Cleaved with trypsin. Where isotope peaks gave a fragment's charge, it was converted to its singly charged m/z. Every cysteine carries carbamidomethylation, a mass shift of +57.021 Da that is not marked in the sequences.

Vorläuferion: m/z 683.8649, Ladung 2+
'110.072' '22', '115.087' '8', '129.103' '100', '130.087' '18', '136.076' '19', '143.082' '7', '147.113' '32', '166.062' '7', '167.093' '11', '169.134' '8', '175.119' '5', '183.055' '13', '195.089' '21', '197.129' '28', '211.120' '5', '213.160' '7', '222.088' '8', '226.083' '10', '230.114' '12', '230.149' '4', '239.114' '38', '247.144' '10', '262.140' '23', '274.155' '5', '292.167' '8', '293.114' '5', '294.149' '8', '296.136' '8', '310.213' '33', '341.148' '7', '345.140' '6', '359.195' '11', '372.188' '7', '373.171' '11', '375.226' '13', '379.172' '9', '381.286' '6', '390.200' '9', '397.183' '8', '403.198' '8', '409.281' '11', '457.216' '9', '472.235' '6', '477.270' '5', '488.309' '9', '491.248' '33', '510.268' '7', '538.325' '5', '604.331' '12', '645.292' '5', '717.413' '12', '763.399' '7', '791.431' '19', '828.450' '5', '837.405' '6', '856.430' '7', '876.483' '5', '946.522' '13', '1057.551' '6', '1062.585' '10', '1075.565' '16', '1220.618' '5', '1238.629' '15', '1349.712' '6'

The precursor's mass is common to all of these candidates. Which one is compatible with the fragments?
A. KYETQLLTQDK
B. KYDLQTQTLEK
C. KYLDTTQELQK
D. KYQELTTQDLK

Choice A, KYETQLLTQDK.

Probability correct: 99%
Fragment annotation: y1 (147.113); y2 (262.140); y3 (390.200); y4 (491.248); y5 (604.331); y6 (717.413); y8 (946.522); y9 (1075.565); y10 (1238.629); b2 (292.167); b6 (763.399); b7 (876.483); b10 (1220.618); y1-18 (129.103); y1-17 (130.087); y3-18 (372.188); y3-17 (373.171); y7-17 (828.450); y9-18 (1057.551); b2-18 (274.155); b3-18 (403.198); int TQD (345.140); imm. Y (136.076)